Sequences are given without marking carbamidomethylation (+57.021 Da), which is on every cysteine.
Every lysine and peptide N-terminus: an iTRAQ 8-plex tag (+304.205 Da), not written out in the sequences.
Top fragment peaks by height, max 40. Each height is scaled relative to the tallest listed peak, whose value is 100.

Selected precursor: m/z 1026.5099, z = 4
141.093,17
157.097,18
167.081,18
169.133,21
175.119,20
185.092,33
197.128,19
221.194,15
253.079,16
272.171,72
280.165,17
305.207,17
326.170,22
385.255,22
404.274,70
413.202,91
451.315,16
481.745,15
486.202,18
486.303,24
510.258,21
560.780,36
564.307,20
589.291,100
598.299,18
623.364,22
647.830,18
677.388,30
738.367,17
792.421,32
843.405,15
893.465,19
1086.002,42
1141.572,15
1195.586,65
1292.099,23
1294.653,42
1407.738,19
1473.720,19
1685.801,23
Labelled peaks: 157.097 (internal GV); 167.081 (internal PS-H2O); 169.133 (internal PV-CO); 175.119 (y1); 185.092 (internal PS); 197.128 (internal PV); 272.171 (y2); 326.170 (internal IDP); 385.255 (y3); 404.274 (b1); 413.202 (internal PSID); 486.202 (internal PVEC); 486.303 (y4); 510.258 (internal PSIDP); 564.307 (b2); 623.364 (y5); 677.388 (b3); 792.421 (b4); 843.405 (y14++); 893.465 (b5); 1086.002 (y18++); 1141.572 (y9); 1195.586 (b9); 1292.099 (y22++); 1294.653 (b10); 1407.738 (b11); 1473.720 (y12); 1685.801 (y14)
Putative peptide: VCIDTSGTGVLLPSIDPVECPDGQFFNEQHTLPR
Assignment confidence: 0.99
Next best: n/a
Chemical formula: C172[13C]7H280N47[15N]O58S2
Precursor mass error: +0.5 ppm
Backbone bonds with an ion: 18 of 33
From protein: Peritrophin-44-like protein (C7M84_008577, A0A3R7P1R8)
Protein positions: 47-80
Peptide ends: one end was not made by the enzyme

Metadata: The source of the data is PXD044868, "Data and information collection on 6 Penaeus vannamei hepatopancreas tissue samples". Derived from Penaeus vannamei. The protein sample was treated with trypsin for digestion. Instrument: Q Exactive HF.